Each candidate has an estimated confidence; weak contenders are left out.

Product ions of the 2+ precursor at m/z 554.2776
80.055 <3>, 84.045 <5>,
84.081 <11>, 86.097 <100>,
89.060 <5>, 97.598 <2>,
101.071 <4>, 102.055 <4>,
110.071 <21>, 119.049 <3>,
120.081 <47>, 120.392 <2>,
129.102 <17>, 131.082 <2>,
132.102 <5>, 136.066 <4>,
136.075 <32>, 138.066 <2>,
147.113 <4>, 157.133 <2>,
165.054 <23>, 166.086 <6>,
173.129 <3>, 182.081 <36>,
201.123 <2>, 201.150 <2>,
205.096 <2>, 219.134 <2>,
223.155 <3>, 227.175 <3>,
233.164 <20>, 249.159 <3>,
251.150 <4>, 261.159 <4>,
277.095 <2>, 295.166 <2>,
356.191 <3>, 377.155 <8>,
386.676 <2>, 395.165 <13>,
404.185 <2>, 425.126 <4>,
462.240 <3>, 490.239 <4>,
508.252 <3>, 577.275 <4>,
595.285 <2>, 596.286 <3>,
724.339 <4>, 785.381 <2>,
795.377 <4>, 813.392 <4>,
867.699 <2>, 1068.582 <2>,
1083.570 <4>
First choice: EQHISFALY (confident, 99%)
Modifications: none; Formula: C52H74N12O15; Monoisotopic mass: 1106.5397 Da; Mass error: +0.9 ppm; Matched intensity: 66%; Precursor neutral mass: 1106.541 Da
Peak assignments: 84.05 imm. E-18, 86.10 imm. L/I, 101.07 imm. Q, 102.06 a_1, 110.07 imm. H, 120.08 imm. F, 136.08 imm. Y, 173.13 internal IS-28, 182.08 y_1, 201.12 internal IS, 223.16 internal HI-28, 251.15 internal HI, 295.17 y_2, 377.16 b_3-18, 395.17 b_3, 490.24 b_4-18, 508.25 b_4, 577.28 b_5-18, 595.29 b_5, 724.34 b_6-18, 795.38 b_7-18, 813.39 b_7

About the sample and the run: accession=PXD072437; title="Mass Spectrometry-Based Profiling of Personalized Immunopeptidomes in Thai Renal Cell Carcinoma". Organism(s): Homo sapiens. Sample details: material: kidney tumour tissue; clinical group: renal cell carcinoma; extract: HLA class I immunopeptides (W6/32 immunoprecipitation); fraction: 5. The experiment did not involve protease digestion of the sample. The mass spectrometer was Q Exactive HF.